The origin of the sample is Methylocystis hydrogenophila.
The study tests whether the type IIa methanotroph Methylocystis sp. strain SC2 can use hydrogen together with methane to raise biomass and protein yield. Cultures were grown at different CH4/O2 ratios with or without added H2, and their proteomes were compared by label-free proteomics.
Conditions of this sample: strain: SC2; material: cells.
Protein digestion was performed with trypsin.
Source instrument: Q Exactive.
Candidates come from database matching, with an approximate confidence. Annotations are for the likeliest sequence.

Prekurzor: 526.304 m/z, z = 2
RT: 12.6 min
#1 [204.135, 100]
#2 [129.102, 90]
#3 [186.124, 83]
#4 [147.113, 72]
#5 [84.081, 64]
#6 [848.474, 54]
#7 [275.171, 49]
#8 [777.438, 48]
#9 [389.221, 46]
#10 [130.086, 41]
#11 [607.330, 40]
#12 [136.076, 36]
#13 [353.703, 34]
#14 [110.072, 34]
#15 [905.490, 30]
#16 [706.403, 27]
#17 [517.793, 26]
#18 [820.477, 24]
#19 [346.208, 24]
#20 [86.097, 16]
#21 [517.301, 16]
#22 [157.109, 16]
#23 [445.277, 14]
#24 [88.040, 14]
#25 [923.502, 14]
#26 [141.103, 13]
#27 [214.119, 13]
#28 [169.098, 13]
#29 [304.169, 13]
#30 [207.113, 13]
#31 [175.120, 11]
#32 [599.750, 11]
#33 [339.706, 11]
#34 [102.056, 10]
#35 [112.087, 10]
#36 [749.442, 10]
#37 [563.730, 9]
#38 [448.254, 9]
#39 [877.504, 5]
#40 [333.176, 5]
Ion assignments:
147.113,y1 +K
204.135,y2 +G
275.171,y3 +A
346.208,y4 +A
445.277,y5 +V
448.254,y9^2
607.330,b5
304.169,b5^2
706.403,b6 +V
353.703,b6^2
777.438,b7 +A
389.221,b7^2
848.474,b8 +A
905.490,b9 +G
129.102,y1-18
130.086,y1-17
186.124,y2-18
749.442,a7
820.477,a8
877.504,a9
517.301,precursor-18^2
517.793,precursor-17^2
84.081,immonium K-17
86.097,immonium L/I
102.056,immonium E
110.072,immonium H
112.087,immonium R-17
Match: RHLAEVAAGK
Probability: 0.99
Modified residues: none | Calculated mass: 1050.5934 Da | Share of listed intensity explained: 85% | Bond coverage: 6 of 9 | Measured neutral mass: 1050.593 Da